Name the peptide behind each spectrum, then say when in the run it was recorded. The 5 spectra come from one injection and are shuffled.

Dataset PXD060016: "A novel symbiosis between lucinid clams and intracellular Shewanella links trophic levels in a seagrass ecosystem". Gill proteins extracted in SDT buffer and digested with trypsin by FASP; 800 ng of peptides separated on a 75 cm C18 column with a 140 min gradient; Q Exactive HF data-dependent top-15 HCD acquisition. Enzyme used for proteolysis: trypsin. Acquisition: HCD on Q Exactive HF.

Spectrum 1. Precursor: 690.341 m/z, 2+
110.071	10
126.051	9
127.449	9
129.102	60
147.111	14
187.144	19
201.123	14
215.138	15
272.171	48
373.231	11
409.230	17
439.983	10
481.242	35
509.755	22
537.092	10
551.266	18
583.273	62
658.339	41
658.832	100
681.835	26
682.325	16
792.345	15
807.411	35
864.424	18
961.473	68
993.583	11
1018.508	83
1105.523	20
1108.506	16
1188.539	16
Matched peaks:
272.17	y2 +PR
409.23	y3 +H
807.41	y7
864.42	y8 +G
961.47	y9 +P
481.24	y9 2+
1018.51	y10 +G
509.76	y10 2+
583.27	y11 2+ +M(+15.99)
215.14	b2 +TL
1108.51	b11
187.14	a2
658.34	precursor-CH4SO 2+
681.84	precursor-NH3 2+
110.07	H immonium
Match: TLM(+15.99)GPGPSDVHPR
Confidence in the match: near certain, 99%
RT (min): 45.7

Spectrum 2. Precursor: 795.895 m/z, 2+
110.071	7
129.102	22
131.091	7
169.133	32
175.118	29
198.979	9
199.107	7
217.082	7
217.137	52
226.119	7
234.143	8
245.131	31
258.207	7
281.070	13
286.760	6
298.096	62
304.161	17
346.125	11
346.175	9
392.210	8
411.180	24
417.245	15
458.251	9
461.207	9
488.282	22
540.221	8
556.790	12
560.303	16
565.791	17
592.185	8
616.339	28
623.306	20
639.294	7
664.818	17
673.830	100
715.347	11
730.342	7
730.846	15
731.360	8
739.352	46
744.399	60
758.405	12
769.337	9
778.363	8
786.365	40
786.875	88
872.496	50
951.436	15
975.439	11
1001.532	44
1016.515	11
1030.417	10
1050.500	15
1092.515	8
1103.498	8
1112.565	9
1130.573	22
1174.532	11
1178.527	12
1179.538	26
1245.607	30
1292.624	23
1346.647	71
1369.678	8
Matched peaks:
175.12	y1 +R
304.16	y2 +E
417.25	y3 +I
488.28	y4 +A
616.34	y5 +Q
744.40	y6 +Q
872.50	y7 +K
1001.53	y8 +E
1130.57	y9 +E
565.79	y9 2+
1245.61	y10 +D
623.31	y10 2+
1346.65	y11 +T
673.83	y11 2+
739.35	y12 2+ +M
245.13	b2 +LM
346.18	b3 +T
461.21	b4 +D
975.44	b8
1103.50	b9 +Q
1174.53	b10 +A
1112.57	y9-H2O
556.79	y9-H2O 2+
664.82	y11-H2O 2+
730.34	y12-H2O 2+
730.85	y12-NH3 2+
217.14	a2
786.88	precursor-H2O 2+
217.08	internal TD
346.13	internal TDE
Match: LMTDEEKQQAIER
Confidence in the match: near certain, 99%
RT (min): 44.5

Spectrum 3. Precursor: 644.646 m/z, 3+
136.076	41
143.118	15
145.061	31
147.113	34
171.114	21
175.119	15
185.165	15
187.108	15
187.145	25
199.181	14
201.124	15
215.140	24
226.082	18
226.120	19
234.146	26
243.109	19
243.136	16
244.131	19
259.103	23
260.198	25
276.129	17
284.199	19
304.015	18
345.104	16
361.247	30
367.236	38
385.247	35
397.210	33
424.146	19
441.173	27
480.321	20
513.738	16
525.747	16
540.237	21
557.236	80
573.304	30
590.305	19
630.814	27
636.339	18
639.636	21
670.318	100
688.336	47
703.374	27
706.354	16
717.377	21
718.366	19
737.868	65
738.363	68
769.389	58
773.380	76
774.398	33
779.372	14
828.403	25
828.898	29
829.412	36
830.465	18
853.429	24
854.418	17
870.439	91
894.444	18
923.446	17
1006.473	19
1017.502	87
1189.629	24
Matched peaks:
147.11	y1 +K
234.15	y2 +S
397.21	y3 +Y
557.24	y4 +C(+57.02)
670.32	y5 +I
769.39	y6 +V
870.44	y7 +T
1017.50	y8 +F
573.30	y9 2+ +K
630.81	y10 2+ +D
737.87	y12 2+ +VD
773.38	y13 2+ +A
894.44	y15 2+ +NQ
145.06	b2 +SG
259.10	b3 +N
688.34	b13 2+
853.43	y7-NH3
828.40	y14-H2O 2+
828.90	y14-NH3 2+
441.17	b5-NH3
540.24	b6-NH3
143.12	internal AV-CO
171.11	internal AV
201.12	internal TV
243.11	internal NQ
136.08	Y immonium
738.36	y12 2+ M+1
Match: SGNQAVDDKFTVIC(+57.02)YSK
Confidence in the match: near certain, 99%
RT (min): 66.6

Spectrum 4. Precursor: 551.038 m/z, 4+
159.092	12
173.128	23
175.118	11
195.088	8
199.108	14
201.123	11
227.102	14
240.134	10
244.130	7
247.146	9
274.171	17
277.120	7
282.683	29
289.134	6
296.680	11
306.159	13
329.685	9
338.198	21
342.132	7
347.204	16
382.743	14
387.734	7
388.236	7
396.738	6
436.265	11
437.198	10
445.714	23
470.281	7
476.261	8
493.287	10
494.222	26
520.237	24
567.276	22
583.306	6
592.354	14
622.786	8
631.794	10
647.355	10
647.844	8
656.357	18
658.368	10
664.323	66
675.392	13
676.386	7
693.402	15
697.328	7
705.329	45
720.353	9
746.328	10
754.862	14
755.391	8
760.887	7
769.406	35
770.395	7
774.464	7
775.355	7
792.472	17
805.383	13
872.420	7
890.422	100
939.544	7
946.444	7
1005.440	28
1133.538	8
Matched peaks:
175.12	y1 +R
306.16	y2 +M
437.20	y3 +M
494.22	y4 +G
664.32	y6 +LG
890.42	y8 +PE
445.71	y8 2+
1005.44	y9 +D
1133.54	y10 +K
567.28	y10 2+
631.79	y11 2+ +E
705.33	y12 2+ +F
754.86	y13 2+ +V
805.38	y14 2+ +T
436.27	b4
493.29	b5 +G
247.15	b5 2+
592.35	b6 +V
296.68	b6 2+
693.40	b7 +T
347.20	b7 2+
792.47	b8 +V
396.74	b8 2+
939.54	b9 +F
656.36	b12 2+ +EKD
769.41	b14 2+ +PE
289.13	y2-NH3
775.36	y7-H2O
622.79	y11-H2O 2+
476.26	b5-NH3
675.39	b7-H2O
338.20	b7-H2O 2+
774.46	b8-H2O
387.73	b8-H2O 2+
647.36	b12-H2O 2+
647.84	b12-NH3 2+
760.89	b14-NH3 2+
173.13	internal VT-CO
195.09	internal GH
199.11	internal PE-CO
201.12	internal VT
227.10	internal PE
244.13	internal KD
277.12	internal FE
520.24	internal FEKD
Match: KLGHGVTVFEKDPELGGMMR
Confidence in the match: near certain, 99%
RT (min): 126.1

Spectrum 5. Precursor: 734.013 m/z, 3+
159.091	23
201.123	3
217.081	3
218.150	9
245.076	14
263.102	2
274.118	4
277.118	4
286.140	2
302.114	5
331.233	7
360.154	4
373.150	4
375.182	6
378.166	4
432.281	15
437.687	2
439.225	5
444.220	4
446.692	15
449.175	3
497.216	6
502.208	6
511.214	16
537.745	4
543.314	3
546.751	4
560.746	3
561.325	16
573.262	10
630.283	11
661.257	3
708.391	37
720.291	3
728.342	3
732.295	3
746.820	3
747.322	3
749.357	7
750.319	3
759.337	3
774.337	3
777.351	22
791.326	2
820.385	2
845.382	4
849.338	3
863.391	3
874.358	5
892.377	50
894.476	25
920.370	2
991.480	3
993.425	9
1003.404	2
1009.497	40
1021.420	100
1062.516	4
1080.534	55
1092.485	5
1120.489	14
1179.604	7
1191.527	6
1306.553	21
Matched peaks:
218.15	y2 +AK
331.23	y3 +L
432.28	y4 +T
561.33	y5 +E
708.39	y6 +F
894.48	y7 +W
1009.50	y8 +D
1080.53	y9 +A
1179.60	y10 +V
444.22	b4
573.26	b5 +E
630.28	b6 +G
777.35	b7 +F
892.38	b8 +D
446.69	b8 2+
1021.42	b9 +E
511.21	b9 2+
1120.49	b10 +V
560.75	b10 2+
1191.53	b11 +A
1306.55	b12 +D
746.82	b13 2+ +W
201.12	y2-NH3
543.31	y5-H2O
439.23	y7-NH3 2+
991.48	y8-H2O
1062.52	y9-H2O
759.34	b7-H2O
437.69	b8-H2O 2+
1003.40	b9-H2O
502.21	b9-H2O 2+
749.36	a7
993.43	a9
217.08	internal DE-CO
245.08	internal DE
263.10	internal FD
274.12	internal DW-CO
277.12	internal FE
286.14	internal VAD
302.11	internal DW
360.15	internal FET-H2O
373.15	internal ADW
378.17	internal FET
159.09	W immonium
747.32	b13 2+ M+1
Match: TARDEGFDEVADWFETLAK
Confidence in the match: near certain, 99%
RT (min): 128.3